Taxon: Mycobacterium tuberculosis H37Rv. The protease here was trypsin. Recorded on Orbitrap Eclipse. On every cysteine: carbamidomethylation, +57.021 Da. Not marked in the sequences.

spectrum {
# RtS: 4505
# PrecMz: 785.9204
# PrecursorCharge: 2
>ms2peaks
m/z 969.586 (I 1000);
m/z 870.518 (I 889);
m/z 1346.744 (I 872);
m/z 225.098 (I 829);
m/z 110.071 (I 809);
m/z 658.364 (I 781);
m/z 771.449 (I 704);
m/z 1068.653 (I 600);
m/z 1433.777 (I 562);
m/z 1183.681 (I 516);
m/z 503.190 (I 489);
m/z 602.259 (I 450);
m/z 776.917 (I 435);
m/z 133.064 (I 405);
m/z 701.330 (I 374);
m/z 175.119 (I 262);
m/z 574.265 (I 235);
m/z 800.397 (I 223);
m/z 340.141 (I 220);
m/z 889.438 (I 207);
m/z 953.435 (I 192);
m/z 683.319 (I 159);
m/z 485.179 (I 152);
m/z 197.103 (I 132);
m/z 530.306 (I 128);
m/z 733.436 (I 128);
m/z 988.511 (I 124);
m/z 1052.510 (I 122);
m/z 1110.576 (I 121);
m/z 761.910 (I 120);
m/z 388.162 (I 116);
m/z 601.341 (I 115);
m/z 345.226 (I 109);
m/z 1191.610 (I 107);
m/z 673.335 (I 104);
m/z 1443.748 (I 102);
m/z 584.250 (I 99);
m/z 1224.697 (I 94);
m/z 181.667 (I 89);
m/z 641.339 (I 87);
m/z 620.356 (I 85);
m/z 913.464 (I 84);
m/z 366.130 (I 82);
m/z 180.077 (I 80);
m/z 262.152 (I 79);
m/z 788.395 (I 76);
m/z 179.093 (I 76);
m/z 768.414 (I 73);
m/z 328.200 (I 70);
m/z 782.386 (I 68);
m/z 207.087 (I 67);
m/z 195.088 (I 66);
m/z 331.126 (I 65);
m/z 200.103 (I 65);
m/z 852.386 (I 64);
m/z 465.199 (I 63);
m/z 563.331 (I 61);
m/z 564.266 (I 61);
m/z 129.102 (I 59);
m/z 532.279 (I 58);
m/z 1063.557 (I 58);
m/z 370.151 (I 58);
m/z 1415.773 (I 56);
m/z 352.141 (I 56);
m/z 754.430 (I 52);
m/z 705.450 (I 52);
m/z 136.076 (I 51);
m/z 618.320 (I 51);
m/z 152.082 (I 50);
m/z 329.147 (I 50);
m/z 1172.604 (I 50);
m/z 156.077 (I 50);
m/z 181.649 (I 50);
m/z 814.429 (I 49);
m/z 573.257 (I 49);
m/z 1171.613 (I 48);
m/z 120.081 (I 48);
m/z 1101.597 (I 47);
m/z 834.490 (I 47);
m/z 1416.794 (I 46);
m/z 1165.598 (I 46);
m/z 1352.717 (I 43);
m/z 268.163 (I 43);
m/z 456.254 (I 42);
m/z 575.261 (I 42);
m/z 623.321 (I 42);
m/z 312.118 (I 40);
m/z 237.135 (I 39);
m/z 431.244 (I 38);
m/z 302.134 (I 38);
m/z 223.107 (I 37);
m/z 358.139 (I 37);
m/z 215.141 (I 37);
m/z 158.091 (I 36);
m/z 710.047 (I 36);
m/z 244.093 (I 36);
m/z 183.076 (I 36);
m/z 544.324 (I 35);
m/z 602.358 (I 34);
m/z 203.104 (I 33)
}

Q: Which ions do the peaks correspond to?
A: Imm-H at 110.071, Imm-Y at 136.076, y1-NH3 at 158.091, y1 at 175.119, a2 at 197.103, b2-H2O at 207.087, b2 at 225.098, y3-NH3 at 328.200, y3 at 345.226, int SYD at 366.130, b3-H2O at 370.151, b3 at 388.162, y5-NH3 at 456.254, int SYDV at 465.199, b4-H2O at 485.179, b4 at 503.190, y6 at 530.306, a5 at 574.265, b5-H2O at 584.250, y7 at 601.341, b5 at 602.259, y8-NH3 at 641.339, y8 at 658.364, a6 at 673.335, b6-H2O at 683.319, b6 at 701.330, y9 at 771.449, precursor-H2O(2+) at 776.917, b7-H2O at 782.386, b7 at 800.397, y10 at 870.518, y11 at 969.586, y12 at 1068.653, y13 at 1183.681, y14 at 1346.744, y15-H2O at 1415.773, y15 at 1433.777

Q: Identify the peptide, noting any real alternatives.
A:
* HSYDVVVIGAGGAGLR - 99%
Likely interfering peptide: GIIHAAGITNDQLVTSM[Oxidation]TGDAVR, 3+, precursor 786.07. Ions: b6 at 563.331, y6 at 618.320, b7 at 620.356, b8 at 733.436, b9 at 834.490, y8 at 852.386, y9 at 953.435, y10 at 1052.510, b11 at 1063.557, y11 at 1165.598, b12 at 1191.610